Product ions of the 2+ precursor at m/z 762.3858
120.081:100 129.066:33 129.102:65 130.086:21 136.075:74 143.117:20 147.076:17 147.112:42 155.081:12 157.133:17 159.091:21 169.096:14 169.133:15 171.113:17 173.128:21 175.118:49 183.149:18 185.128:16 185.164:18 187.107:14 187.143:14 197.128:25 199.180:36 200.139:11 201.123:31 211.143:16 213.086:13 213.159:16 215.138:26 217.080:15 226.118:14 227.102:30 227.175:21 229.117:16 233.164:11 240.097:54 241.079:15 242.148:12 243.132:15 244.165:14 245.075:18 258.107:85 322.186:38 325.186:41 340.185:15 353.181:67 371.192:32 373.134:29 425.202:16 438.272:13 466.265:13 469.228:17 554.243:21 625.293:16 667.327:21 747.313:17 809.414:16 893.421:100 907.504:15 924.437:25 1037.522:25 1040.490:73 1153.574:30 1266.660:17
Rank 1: EQIIFPEIEYDK, very strong, 99%
Elemental formula: C71H106N14O23; Calculated mass: 1522.7555 Da; Precursor error: +1.0 ppm; Explained intensity: 58%; Backbone bonds with an ion: 8 of 11; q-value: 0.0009; Neutral mass: 1522.757 Da; Residues whose order the peaks leave open: E1-Q2, P6-E7, Y10-D11
Fragment matches: 120.081 = imm(F), 129.102 = y1-H2O, 130.086 = y1-NH3, 136.075 = imm(Y), 147.112 = y1, 199.180 = int II-CO, 215.138 = int EI-CO, 227.102 = int PE, 227.175 = int II, 240.097 = b2-H2O, 241.079 = b2-NH3, 242.148 = int QI, 243.132 = int EI, 258.107 = b2, 340.185 = int PEI, 353.181 = b3-H2O, 371.192 = b3, 425.202 = y3, 466.265 = b4-H2O, 469.228 = int PEIE, 554.243 = y4, 667.327 = y5, 747.313 = int PEIEYD, 893.421 = y7, 1040.490 = y8, 1153.574 = y9, 1266.660 = y10

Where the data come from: Proteins were subjected to digestion with trypsin. Fragment spectra were generated by HCD and measured on Q Exactive Plus.